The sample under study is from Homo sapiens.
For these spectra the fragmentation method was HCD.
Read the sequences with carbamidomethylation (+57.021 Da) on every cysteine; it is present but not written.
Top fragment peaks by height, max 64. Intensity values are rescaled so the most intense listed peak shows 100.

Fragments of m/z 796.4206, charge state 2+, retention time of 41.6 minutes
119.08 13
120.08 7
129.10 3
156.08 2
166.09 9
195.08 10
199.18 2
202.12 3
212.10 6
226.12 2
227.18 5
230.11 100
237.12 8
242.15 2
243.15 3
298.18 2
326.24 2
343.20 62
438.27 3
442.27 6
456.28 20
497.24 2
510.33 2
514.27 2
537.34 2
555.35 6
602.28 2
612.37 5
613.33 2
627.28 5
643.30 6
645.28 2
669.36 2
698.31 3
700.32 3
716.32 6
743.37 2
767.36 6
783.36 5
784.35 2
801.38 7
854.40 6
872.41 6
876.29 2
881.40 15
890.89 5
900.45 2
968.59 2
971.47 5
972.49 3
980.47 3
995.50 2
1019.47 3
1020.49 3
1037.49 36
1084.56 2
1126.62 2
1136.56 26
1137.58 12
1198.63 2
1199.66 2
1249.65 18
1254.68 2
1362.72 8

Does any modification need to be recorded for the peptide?
None to report.

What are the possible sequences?
TQILVGVNKDEGTAF
Certainty: almost certain
Next best: nothing close

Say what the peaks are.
{"230.11": "b2", "343.20": "b3", "1037.49": "y10", "1136.56": "y11", "456.28": "b4", "1249.65": "y12", "881.40": "y8", "166.09": "y1", "237.12": "y2", "1362.72": "y13", "120.08": "immonium F", "767.36": "y7", "212.10": "b2-H2O", "555.35": "b5", "227.18": "internal-IL", "612.37": "b6", "243.15": "internal-NK", "980.47": "y9", "438.27": "b4-H2O", "202.12": "a2", "1019.47": "y10-H2O", "199.18": "internal-IL-CO", "537.34": "b5-H2O", "1254.68": "b12", "242.15": "internal-QI", "669.36": "b13-H2O++", "326.24": "internal-ILV"}

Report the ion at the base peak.
m/z 230.11 is due to b2, that is, the first 2 residues (TQ), charge 1+.